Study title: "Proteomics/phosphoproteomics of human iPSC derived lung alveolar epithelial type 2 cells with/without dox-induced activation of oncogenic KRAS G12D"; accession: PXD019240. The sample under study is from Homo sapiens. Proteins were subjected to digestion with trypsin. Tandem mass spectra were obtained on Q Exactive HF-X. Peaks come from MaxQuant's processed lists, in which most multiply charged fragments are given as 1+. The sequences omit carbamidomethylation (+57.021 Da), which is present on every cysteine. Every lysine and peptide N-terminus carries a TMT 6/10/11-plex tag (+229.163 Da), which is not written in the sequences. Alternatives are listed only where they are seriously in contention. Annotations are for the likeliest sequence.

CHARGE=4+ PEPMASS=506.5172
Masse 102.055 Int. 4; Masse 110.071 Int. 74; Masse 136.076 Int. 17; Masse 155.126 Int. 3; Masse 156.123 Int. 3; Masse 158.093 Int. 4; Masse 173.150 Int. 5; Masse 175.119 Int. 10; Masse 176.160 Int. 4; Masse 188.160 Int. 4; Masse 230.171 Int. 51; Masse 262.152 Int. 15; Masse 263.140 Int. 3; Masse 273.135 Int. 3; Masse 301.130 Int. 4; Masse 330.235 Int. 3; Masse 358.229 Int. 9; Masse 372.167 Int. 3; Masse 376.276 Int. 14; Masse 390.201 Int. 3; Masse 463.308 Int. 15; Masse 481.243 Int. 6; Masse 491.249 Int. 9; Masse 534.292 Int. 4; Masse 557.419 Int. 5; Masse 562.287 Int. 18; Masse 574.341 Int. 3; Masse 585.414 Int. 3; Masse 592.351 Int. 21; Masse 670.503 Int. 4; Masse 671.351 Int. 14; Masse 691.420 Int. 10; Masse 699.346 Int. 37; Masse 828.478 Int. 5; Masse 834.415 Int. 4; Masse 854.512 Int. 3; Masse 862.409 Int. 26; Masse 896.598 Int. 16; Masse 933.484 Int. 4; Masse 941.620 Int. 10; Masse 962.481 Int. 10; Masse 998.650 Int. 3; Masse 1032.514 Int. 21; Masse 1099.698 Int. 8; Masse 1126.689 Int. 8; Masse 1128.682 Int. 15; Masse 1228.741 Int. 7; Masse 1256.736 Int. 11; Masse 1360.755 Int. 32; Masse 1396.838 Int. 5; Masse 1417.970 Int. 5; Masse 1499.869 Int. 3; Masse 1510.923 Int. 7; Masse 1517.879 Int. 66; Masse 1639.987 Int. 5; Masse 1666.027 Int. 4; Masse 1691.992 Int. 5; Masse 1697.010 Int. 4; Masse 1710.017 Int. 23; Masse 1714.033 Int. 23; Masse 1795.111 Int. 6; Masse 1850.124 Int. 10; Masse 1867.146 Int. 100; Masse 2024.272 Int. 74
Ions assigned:
- 376.276: y1
- 463.308: y2
- 592.351: y3
- 691.420: y4
- 828.478: y5
- 390.201: b1
- 491.249: b2
- 562.287: b3
- 699.346: b4
- 862.409: b5
- 481.243: b6++
- 1032.514: b7
- 574.341: y3-H2O
- 534.292: a3
- 671.351: a4
- 834.415: a5
- 372.167: AHY internal
- 102.055: imm E
- 110.071: imm H
- 136.076: imm Y
- 230.171: cleaved tag
Interpretation: CTAHYVAYHVESK - 0.99
Modified residues: only the fixed ones; Molecular formula: C85[13C]8H141N21[15N]2O25S; Theoretical neutral mass: 2022.0399 Da; Precursor error: -0.1 ppm; Bonds covered: 12 of 12; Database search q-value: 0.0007; Protein: Cleavage and polyadenylation specificity factor subunit 1 (CPSF1, Q10570); Position in protein: 1020-1032; Measured neutral mass: 2022.040 Da; Order taken from the database: none